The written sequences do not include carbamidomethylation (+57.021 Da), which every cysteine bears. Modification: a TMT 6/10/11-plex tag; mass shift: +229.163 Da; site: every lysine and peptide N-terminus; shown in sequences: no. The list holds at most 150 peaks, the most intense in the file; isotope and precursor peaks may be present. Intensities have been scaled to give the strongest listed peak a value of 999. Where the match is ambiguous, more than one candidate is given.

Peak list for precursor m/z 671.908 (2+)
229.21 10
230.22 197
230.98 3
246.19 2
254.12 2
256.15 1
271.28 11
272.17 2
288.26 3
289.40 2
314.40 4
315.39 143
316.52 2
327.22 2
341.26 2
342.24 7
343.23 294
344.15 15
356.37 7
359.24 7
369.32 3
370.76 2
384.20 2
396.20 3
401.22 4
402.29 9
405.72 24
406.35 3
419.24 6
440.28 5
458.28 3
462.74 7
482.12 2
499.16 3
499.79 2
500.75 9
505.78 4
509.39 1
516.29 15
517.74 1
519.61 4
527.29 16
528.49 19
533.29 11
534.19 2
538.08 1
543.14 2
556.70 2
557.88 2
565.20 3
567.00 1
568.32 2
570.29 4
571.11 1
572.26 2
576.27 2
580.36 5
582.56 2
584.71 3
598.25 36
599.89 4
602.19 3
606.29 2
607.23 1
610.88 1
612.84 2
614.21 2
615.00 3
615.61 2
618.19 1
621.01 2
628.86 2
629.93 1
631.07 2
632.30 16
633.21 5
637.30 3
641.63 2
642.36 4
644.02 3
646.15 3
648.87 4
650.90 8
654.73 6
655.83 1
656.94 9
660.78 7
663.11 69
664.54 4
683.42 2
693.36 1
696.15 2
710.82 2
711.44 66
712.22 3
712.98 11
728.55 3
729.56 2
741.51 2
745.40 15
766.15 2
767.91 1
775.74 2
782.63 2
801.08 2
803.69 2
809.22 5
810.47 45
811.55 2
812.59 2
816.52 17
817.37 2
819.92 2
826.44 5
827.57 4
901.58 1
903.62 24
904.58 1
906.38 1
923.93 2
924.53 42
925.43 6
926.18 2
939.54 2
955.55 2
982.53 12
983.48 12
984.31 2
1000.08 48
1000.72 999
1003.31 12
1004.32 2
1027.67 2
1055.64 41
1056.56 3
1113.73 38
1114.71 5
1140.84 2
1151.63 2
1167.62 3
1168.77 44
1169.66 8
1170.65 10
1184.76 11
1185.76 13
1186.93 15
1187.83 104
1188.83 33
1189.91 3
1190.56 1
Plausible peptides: {"LPSALVNMLR": "99%"}
Mods: only the fixed ones
Monoisotopic mass: 1341.8005 Da
Explained intensity: 65%
Bonds covered: 8 of 9
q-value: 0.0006
From protein: E3 ubiquitin-protein ligase HERC2 (PAPYR_6903, A0ABQ8UH86)
Residues: 3572-3581
Organism: Paratrimastix pyriformis
Residues the ladder does not order: S3-A4
Ion assignments:
mz,ion
315.39,a1
343.23,b1
598.25,b4
663.11,precursor-H2O++
711.44,b5
810.47,b6
811.55,b6 isotope
903.62,y8
904.58,y8 isotope
924.53,b7
925.43,b7 isotope
1000.72,y9
1055.64,b8
1056.56,b8 isotope
1168.77,b9
1169.66,b9 isotope

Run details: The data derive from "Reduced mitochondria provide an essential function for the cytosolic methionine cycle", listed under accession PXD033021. The sample was prepared from Paratrimastix pyriformis. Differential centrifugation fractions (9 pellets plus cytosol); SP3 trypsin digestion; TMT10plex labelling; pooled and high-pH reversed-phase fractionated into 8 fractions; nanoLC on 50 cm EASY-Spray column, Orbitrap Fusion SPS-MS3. Cleavage enzyme: trypsin. MS2 spectra: CID, acquired on Orbitrap Fusion. MS2 resolution: low (0.5 m/z tolerance).